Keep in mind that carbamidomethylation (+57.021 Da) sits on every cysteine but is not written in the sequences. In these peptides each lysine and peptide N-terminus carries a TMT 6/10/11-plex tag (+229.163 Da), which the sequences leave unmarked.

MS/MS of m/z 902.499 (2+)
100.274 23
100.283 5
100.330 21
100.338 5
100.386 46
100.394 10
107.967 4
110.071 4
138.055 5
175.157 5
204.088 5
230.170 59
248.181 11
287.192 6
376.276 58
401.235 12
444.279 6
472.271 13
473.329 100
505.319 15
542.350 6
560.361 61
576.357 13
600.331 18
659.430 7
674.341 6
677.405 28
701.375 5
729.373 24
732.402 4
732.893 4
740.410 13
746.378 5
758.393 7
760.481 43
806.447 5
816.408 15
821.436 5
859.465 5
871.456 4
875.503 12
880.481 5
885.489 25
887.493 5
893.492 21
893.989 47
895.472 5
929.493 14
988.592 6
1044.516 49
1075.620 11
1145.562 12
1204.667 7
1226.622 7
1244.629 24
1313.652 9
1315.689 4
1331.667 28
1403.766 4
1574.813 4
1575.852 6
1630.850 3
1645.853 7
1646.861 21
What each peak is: tag ion 230.170 | b1 287.192 | y1 376.276 | b2 401.235 | a3 444.279 | b3 472.271 | y2 473.329 | y3-H2O 542.350 | y3 560.361 | b4 600.331 | y4 659.430 | a5 701.375 | b5 729.373 | y5 760.481 | b6 816.408 | y6 875.503 | precursor-H2O^2 893.492 | precursor-NH3^2 893.989 | b7 929.493 | y7 988.592 | b8 1044.516 | y8 1075.620 | b9 1145.562 | y9 1204.667 | b10-H2O 1226.622 | b10 1244.629 | b11-H2O 1313.652 | y10-NH3 1315.689 | b11 1331.667 | y11 1403.766
Shortlist:
1. GNAQESLDTVSPK	99%
Monoisotopic mass: 1802.9780 Da
Share of listed intensity explained: 67%
Bonds covered: 12 of 12
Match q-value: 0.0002
Protein match: Microtubule-associated protein 2 (Map2, P15146)
Residues: 600-612
Taxon: Rattus norvegicus
Precursor neutral mass: 1802.983 Da

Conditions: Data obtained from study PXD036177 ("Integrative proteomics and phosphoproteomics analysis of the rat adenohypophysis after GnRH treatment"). The sample analysed here came from Rattus norvegicus. The peptides come from proteins digested with trypsin. Fragmentation: HCD; instrument: Q Exactive HF.